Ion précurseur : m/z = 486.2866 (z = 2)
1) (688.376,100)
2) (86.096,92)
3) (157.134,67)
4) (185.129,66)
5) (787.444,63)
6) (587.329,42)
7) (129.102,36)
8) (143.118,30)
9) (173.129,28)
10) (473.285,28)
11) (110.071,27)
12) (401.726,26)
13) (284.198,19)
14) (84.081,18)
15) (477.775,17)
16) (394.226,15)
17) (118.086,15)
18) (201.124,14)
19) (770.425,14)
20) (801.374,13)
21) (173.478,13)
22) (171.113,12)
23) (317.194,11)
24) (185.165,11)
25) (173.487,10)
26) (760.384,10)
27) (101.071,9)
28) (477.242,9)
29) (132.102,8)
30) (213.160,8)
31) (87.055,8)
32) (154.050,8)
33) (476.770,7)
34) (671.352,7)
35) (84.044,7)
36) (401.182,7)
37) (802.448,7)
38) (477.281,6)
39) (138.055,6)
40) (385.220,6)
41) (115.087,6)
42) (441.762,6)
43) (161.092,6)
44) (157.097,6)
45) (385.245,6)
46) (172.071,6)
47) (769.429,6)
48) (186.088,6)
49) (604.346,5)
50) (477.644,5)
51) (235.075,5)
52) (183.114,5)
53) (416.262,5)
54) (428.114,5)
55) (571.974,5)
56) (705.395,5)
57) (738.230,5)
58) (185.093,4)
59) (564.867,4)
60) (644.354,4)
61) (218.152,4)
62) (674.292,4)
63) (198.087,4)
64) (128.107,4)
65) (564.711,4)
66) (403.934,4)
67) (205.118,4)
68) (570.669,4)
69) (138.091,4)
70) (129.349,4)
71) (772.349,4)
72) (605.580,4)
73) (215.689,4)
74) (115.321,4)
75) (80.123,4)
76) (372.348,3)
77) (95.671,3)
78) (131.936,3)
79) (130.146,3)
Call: ALVTNGVRAA
Probability correct: 99%
Runners-up: -
Calculated mass: 970.5560 Da; Precursor error: +2.7 ppm; Matched intensity: 65%; Bond coverage: 8 of 9; Protein match: 5'-AMP-activated protein kinase subunit gamma-1 (PRKAG1, P54619); Protein positions: 63-72; Taxon: Homo sapiens
Matched peaks:
y7	688.38
imm L/I	86.10
a2	157.13
b2	185.13
y8	787.44
y6	587.33
int GV-28	129.10
int VT-28	173.13
y5	473.29
b3	284.20
p-17(2+)	477.78
y8(2+)	394.23
int VT	201.12
y8-17	770.43
y3	317.19
int LV-28	185.17
int LV	213.16
imm N	87.06
y7-17	671.35
p-18(2+)	477.28
y8-18(2+)	385.22
b9(2+)	441.76
y2	161.09
int GV	157.10
b4	385.25
int NG	172.07
y8-18	769.43
int VT-18	183.11
y4	416.26

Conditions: The sample originates from Homo sapiens. The sample: run type: fraction series; strain: SK-N-MC expressing HLA-A*02:01; material: cells; health: Ewing sarcoma; treatment: interferon gamma; dose: 100 IU/mL; time: 24 h; extract: HLA class I peptides (bb7.2 immunoprecipitation); fraction: 2. Digestion: none; peptides measured without protease treatment. Instrument: Orbitrap Fusion, HCD.